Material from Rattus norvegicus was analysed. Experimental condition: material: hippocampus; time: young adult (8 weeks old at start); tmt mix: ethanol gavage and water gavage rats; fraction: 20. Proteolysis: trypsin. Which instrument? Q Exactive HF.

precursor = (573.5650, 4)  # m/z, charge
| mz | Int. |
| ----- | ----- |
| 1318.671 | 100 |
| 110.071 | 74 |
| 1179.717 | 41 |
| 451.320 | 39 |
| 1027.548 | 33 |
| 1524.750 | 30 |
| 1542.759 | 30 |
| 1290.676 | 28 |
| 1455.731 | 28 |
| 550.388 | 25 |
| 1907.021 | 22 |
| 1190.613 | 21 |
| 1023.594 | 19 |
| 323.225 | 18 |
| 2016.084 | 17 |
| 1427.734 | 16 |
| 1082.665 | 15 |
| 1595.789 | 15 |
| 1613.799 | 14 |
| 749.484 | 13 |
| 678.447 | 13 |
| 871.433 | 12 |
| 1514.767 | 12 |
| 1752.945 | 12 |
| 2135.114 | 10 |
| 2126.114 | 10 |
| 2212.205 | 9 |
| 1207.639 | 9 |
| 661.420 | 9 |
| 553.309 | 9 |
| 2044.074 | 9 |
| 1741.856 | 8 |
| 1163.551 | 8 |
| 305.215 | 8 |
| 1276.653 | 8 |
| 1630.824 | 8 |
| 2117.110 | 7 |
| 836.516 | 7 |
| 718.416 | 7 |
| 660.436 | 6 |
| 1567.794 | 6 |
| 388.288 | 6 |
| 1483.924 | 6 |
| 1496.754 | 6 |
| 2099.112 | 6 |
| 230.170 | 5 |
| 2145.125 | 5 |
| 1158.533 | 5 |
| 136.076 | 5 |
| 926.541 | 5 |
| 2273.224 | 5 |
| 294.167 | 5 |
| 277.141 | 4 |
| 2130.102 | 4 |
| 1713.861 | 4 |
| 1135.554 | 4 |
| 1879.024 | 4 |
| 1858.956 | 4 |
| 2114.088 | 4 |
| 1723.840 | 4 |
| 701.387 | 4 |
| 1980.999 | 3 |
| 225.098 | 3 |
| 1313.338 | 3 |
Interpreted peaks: 451.320 (y1+ +K[TMTpro]), 550.388 (y2+ +V), 678.447 (y3+ +Q), 749.484 (y4+ +A), 836.516 (y5+ +S), 718.416 (b3+ +[TMTpro]-QER), 1027.548 (b6+ +PPD), 1190.613 (b7+ +Y), 1318.671 (b8+ +Q), 1455.731 (b9+ +H), 1542.759 (b10+ +S), 1613.799 (b11+ +A), 1741.856 (b12+ +Q), 871.433 (b12++), 660.436 (y3-H2O+), 661.420 (y3-NH3+), 701.387 (b3-NH3+), 1524.750 (b10-H2O+), 1595.789 (b11-H2O+), 1723.840 (b12-H2O+), 1290.676 (a8+), 1427.734 (a9+), 1514.767 (a10+), 1713.861 (a12+), 225.098 (internal HS), 110.071 (imm H), 136.076 (imm Y), 305.215 (intact tag)
ID: [TMTpro]-QERPPDYQHSAQVK[TMTpro]
Confidence in the match: very strong, 99%
Modified residues: a TMTpro tag on the N-terminus and a TMTpro tag on K14 | Chemical formula: C88[13C]14H161N25[15N]4O30 | Calculated monoisotopic mass: 2290.2315 Da | Explained intensity: 64% | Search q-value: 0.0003